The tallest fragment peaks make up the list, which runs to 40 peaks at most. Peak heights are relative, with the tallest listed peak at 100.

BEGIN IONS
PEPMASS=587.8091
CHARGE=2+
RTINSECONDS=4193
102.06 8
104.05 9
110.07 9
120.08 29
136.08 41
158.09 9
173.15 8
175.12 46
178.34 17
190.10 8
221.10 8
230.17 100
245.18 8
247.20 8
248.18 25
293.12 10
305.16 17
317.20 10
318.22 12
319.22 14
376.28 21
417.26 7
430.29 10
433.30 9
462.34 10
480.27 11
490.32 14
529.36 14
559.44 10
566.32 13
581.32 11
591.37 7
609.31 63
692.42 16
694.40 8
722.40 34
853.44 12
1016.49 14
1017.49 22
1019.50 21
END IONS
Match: [TMT6plex]-SYEIMFR
Posterior probability: 99%
Mods: a TMT 6/10/11-plex tag on the N-terminus; Molecular formula: C51[13C]4H84N11[15N]O14S; Calculated monoisotopic mass: 1173.6055 Da; Precursor mass error: -1.6 ppm; Bonds covered: 6 of 6; Organism: Homo sapiens; Neutral mass: 1173.604 Da; Order taken from the database: none
Peak annotations: tag ion at 230.17, b3 at 609.31, y1 at 175.12, imm(Y) at 136.08, b4 at 722.40, imm(F) at 120.08, y2-NH3 at 305.16, y4 at 566.32, b5 at 853.44, a3 at 581.32, b2 at 480.27, b1 at 317.20, YE internal at 293.12, y1-NH3 at 158.09, imm(M) at 104.05, imm(E) at 102.06, a4 at 694.40

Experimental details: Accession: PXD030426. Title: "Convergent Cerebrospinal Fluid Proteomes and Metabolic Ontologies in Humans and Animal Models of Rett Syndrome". Organisms in this study: Homo sapiens and Rattus norvegicus. Digestion: trypsin. Acquired on Orbitrap Fusion Lumos with HCD.